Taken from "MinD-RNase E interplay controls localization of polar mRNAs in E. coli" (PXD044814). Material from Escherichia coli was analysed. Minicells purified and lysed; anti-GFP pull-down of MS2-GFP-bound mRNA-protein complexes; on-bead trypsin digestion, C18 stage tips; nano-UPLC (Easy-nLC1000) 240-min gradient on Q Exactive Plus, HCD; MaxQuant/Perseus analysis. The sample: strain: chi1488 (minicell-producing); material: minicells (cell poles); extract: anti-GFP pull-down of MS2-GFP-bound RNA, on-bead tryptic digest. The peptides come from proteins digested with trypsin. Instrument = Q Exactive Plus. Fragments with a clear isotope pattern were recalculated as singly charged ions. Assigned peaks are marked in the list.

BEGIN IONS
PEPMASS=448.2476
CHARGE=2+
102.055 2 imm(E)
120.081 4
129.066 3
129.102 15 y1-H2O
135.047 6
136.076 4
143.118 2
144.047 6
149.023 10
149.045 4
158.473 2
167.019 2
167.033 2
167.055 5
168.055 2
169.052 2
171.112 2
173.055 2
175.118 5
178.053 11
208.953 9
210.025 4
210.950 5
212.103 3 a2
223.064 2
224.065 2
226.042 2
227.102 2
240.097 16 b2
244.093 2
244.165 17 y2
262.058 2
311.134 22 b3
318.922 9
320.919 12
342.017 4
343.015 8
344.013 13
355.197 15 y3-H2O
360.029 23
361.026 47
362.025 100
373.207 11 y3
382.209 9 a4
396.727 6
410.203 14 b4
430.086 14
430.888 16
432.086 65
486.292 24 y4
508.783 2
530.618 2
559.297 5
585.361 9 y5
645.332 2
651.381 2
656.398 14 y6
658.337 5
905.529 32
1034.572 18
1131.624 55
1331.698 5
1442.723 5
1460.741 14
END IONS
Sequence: [Gln->pyro-Glu]-QQAVIEPK
Confidence: 99%
Other contenders: n/a
Formula: C40H66N10O13 | Calculated mass: 894.4811 Da | Error: -0.5 ppm | Bond coverage: 5 of 7 | Source protein: Cell division protein DamX (damX, Q8X826) | Residues: 259-266 | Organism: Escherichia coli | Observed mass: 894.481 Da